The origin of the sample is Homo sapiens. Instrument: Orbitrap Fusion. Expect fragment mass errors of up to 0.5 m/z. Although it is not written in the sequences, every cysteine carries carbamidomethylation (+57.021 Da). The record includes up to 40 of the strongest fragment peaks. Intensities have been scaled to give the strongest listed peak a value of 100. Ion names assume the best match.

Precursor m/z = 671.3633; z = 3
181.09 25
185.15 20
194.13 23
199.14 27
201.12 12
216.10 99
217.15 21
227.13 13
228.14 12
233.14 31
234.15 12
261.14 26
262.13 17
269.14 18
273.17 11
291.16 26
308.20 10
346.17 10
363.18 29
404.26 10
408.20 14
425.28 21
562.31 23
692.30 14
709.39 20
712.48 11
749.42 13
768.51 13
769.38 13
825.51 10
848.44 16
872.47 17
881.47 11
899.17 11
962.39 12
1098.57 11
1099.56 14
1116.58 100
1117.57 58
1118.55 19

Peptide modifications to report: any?
Yep: a heavy SILAC label on K8 and a heavy SILAC label on K17.

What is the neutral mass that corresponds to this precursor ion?
With 1.00728 as the proton mass, (m/z − 1.00728) × 3 = 2011.068 Da.

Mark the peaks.
y2 +NK[Label:13C(6)15N(2)] 269.14; y4 +GV 425.28; y5 +H 562.31; y6 +F 709.39; y7 +Y 872.47; y9 +PF 1116.58; y12(2+) +NGK[Label:13C(6)15N(2)] 712.48; y14(2+) +LI 825.51; y15(2+) +F 899.17; b2 +SQ 216.10; b3 +F 363.18; y4-NH3 408.20; y9-NH3 1099.56; b2-NH3 199.14; b3-NH3 346.17; y9 isotope 1117.57

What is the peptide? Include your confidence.
1. SQFLINGK[Label:13C(6)15N(2)]PFYFHGVNK[Label:13C(6)15N(2)], very high